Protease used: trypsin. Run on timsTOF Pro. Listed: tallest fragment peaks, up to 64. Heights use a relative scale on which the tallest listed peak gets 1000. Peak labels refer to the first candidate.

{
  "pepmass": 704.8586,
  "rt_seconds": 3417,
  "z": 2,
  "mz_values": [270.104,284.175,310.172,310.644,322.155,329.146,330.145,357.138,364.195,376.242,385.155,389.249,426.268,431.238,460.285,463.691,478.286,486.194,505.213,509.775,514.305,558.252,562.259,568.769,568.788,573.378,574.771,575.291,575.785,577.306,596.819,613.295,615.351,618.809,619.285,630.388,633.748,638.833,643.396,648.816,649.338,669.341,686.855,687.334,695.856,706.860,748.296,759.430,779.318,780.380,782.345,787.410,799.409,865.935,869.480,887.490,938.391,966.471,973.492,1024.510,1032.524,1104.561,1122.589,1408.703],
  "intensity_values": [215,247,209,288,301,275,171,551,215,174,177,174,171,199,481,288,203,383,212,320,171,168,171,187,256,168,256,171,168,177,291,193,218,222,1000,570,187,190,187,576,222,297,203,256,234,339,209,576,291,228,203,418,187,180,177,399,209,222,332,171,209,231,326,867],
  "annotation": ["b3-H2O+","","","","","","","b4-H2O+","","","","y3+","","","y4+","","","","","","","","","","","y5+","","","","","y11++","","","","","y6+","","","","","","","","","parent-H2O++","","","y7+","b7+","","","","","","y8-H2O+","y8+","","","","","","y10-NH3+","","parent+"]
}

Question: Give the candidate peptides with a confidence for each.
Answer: ESASFQEGLATLR (secure, 99%)

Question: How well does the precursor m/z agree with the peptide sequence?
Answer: The calculated m/z is 704.8570, so the error is +2.3 ppm.

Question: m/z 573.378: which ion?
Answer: The ion observed at m/z 573.378 is y5+. It represents the last 5 residues (LATLR), charge 1+.